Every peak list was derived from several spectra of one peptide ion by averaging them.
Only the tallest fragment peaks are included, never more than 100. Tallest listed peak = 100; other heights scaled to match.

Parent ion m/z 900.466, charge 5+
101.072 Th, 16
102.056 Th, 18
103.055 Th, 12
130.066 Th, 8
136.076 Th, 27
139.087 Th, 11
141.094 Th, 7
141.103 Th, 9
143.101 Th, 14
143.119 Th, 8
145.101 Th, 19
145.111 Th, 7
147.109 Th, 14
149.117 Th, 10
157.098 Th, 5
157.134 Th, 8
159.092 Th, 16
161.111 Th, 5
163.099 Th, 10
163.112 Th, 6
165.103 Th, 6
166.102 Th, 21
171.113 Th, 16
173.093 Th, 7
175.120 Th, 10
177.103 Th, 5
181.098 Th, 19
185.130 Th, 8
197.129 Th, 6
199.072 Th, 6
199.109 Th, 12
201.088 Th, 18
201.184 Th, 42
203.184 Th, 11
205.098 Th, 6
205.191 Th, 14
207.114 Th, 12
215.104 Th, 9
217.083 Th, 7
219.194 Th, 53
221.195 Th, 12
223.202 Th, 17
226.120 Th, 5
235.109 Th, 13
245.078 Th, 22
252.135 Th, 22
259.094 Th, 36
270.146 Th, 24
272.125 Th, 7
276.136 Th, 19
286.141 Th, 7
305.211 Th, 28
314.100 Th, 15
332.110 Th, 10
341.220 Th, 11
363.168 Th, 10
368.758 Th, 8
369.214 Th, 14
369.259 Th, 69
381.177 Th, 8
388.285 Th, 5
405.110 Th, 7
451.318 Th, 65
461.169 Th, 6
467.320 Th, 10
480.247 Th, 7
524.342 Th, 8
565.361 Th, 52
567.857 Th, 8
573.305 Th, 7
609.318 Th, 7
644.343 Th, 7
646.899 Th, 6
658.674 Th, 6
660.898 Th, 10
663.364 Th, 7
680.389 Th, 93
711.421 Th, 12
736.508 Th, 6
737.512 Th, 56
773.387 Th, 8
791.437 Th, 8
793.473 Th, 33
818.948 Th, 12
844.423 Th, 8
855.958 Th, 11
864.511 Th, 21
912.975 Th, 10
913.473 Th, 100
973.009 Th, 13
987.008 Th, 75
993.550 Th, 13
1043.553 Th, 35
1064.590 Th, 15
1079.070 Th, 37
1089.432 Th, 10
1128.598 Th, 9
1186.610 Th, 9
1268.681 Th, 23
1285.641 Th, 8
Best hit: [+304.2054]-K[+304.2054]PVNSWTC[+57.0215]EDFLAVDESFQPTAVGFAEALN[+0.9840]NK[+304.2054] (very likely, 95%)
Chemical formula: C181[13C]21H309N48[15N]3O62S | Monoisotopic mass: 4497.2930 Da | Explained intensity: 71% | Cleavages seen: 22 of 31 | Species: Escherichia coli | Residues whose order the peaks leave open: P2-V3, D15-Q19, P20-V23, G24-F25
Fragment matches: 913.473 [b10²⁺] | 680.389 [y3] | 987.008 [b11²⁺] | 369.259 [b1²⁺] | 451.318 [y1] | 737.512 [b1] | 565.361 [y2] | 1079.070 [b13²⁺] | 1043.553 [b12²⁺] | 793.473 [y4] | 305.211 [tag ion] | 270.146 [internal-PTA] | 1268.681 [y9] | 252.135 [internal-PTA-H2O] | 245.078 [internal-ED] | 864.511 [y5] | 145.101 [internal-TA-CO] | 276.136 [internal-FQ] | 181.098 [internal-PT-H2O] | 201.088 [internal-AE] | 102.056 [imm E] | 101.072 [imm Q] | 159.092 [imm W] | 171.113 [internal-AV] | 314.100 [internal-DES-H2O] | 1064.590 [y7] | 369.214 [internal-PTAV] | 993.550 [y6] | 235.109 [internal-SF] | 199.109 [internal-PT] | 818.948 [y13²⁺] | 207.114 [internal-SF-CO] | 711.421 [b7²⁺] | 855.958 [b9²⁺] | 332.110 [internal-DES] | 363.168 [internal-SFQ] | 660.898 [b6²⁺] | 467.320 [b3²⁺] | 215.104 [internal-VD] | 1128.598 [b14²⁺] | 143.119 [internal-AV-CO] | 157.134 [internal-LA-CO] | 567.857 [b5²⁺] | 1285.641 [b17-NH3²⁺] | 524.342 [b4²⁺] | 791.437 [b8²⁺] | 185.130 [internal-LA] | 217.083 [internal-ES] | 405.110 [internal-C[+57.0215]ED] | 286.141 [internal-AVD] | 272.125 [internal-AEA] | 663.364 [y3-NH3] | 173.093 [internal-TA] | 573.305 [internal-PTAVGF] | 197.129 [internal-PV] | 205.098 [internal-GF] | 199.072 [internal-ES-H2O] | 226.120 [internal-QP] | 157.098 [internal-VG] | 177.103 [internal-GF-CO]

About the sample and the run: Sample: Escherichia coli. Fragmentation by HCD.